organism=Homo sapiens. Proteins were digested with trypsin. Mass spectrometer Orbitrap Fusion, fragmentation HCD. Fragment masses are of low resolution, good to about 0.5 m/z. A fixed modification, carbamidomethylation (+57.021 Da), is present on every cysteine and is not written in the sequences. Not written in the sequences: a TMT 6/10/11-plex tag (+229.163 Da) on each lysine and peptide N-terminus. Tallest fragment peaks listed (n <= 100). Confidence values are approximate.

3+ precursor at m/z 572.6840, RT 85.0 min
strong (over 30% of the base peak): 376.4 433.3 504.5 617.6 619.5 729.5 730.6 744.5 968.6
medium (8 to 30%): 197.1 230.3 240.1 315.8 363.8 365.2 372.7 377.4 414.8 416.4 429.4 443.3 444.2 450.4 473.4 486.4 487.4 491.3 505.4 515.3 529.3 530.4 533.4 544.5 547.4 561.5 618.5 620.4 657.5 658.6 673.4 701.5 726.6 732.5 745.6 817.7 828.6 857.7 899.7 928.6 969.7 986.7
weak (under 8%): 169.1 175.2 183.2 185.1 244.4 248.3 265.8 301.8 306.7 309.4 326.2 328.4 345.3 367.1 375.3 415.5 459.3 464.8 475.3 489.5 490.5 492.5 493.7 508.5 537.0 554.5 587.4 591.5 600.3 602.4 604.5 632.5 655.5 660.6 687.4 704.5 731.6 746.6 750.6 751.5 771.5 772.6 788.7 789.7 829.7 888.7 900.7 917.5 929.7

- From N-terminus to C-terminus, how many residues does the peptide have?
  12 residues long.

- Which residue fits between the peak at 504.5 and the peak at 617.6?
  It works out to 113.1, which fits leucine or isoleucine (L/I) (residue mass 113.1).

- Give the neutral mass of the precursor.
  Result 1715.030 Da; calc: (m/z − 1.00728) × 3.

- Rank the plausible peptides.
  DTSPVVASLLQK
Match confidence: very strong
Runners-up: nothing close

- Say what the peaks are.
  m/z 345.3: b1
m/z 376.4: y1
m/z 377.4: y1 iso1
m/z 414.8: b6(2+)
m/z 450.4: b7(2+)
m/z 486.4: y2-H2O
m/z 487.4: y2-NH3
m/z 504.5: y2
m/z 515.3: b3-H2O
m/z 533.4: b3
m/z 617.6: y3
m/z 618.5: y3 iso1
m/z 701.5: a5
m/z 729.5: b5
m/z 730.6: y4
m/z 731.6: y4 iso1
m/z 817.7: y5
m/z 828.6: b6
m/z 829.7: b6 iso1
m/z 888.7: y6
m/z 899.7: b7
m/z 900.7: b7 iso1
m/z 968.6: b8-H2O
m/z 969.7: b8-H2O iso1
m/z 986.7: b8

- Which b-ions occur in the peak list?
  b1, b3, b5, b6, b7 and b8.

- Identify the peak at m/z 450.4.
  Peak m/z 450.4 -> b7(2+): the first 7 residues (DTSPVVA), charge 2+.